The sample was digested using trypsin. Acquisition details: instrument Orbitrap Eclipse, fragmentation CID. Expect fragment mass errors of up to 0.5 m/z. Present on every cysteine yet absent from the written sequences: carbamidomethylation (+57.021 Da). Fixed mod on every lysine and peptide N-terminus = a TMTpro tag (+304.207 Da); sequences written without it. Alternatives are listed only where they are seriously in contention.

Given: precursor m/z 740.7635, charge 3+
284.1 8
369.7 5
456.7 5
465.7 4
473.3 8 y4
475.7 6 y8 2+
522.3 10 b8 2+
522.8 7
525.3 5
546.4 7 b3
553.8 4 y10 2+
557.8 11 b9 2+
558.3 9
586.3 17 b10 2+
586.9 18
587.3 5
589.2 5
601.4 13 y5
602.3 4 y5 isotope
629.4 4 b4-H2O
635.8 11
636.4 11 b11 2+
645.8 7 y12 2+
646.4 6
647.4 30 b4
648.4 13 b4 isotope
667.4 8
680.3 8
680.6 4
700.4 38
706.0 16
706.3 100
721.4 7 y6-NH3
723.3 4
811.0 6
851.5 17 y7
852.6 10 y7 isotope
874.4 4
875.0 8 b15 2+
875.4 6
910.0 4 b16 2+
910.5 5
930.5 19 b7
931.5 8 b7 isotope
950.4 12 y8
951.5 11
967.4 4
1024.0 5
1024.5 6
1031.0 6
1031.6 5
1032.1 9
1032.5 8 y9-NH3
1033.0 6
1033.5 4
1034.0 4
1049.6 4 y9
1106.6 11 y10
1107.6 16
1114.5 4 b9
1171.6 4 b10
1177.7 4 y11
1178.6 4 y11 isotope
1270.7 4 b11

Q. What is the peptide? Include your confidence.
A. AGLTPADLAGVVLHQANLR
Conf.: firm
Alternatives: n/a

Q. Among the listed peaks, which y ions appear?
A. y4, y5, y7, y8, y9, y10, y11 and y12.

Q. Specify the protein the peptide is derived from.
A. Beta-ketoacyl-[acyl-carrier-protein] synthase III (fabH, A0A291QJE7), residues 228 to 246.

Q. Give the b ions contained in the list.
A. b3, b4, b7, b8, b9, b10, b11, b15 and b16.